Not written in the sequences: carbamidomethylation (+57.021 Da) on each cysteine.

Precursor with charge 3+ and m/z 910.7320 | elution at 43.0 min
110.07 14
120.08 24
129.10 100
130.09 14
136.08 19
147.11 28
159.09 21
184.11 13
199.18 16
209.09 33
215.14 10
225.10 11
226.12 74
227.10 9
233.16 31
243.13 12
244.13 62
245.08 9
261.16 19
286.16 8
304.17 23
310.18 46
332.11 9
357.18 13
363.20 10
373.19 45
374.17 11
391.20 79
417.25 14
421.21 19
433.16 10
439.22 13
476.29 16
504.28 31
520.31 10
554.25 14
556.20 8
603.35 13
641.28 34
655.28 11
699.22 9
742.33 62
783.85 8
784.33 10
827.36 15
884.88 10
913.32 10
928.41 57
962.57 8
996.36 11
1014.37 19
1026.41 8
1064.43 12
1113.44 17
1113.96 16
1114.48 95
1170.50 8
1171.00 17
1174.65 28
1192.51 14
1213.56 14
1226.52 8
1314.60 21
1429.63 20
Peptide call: DKFIVDDEN[+0.9840]SHDTVWWTSDEYK (prob. 98%)
Modified residues: deamidation on N9
Molecular formula: C122H168N28O44
Calculated mass: 2729.1769 Da
Matched intensity: 79%
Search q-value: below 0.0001
Protein: Phosphoenolpyruvate carboxykinase (ATP) (pckA, A0A2D3L7E1)
Precursor neutral mass: 2729.174 Da
Interpreted peaks: 110.07 (imm(H)), 120.08 (imm(F)), 129.10 (y1-H2O), 130.09 (y1-NH3), 136.08 (imm(Y)), 147.11 (y1), 159.09 (imm(W)), 225.10 (int. SH), 226.12 (b2-H2O), 227.10 (b2-NH3), 233.16 (int. FI-CO), 244.13 (b2), 245.08 (int. DE), 261.16 (int. FI), 286.16 (int. VW), 310.18 (y2), 332.11 (int. EN[+0.9840]S), 363.20 (a3), 373.19 (b3-H2O), 374.17 (b3-NH3), 391.20 (b3), 421.21 (y3-H2O), 433.16 (int. TSDE), 439.22 (y3), 476.29 (a4), 504.28 (b4), 554.25 (y4), 603.35 (b5), 641.28 (y5), 742.33 (y6), 783.85 (y12^2), 827.36 (y13^2), 884.88 (y14^2), 928.41 (y7), 1064.43 (y17^2), 1113.96 (y18^2), 1114.48 (y8), 1170.50 (y19^2), 1171.00 (y19^2+i), 1213.56 (y9), 1314.60 (y10), 1429.63 (y11)

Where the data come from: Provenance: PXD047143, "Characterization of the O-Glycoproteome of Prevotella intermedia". The biological source of the sample is Prevotella intermedia ATCC 25611 = DSM 20706. Recorded for this sample: strain: ATCC 25611. The digestion used trypsin. Source instrument: Orbitrap Fusion Lumos.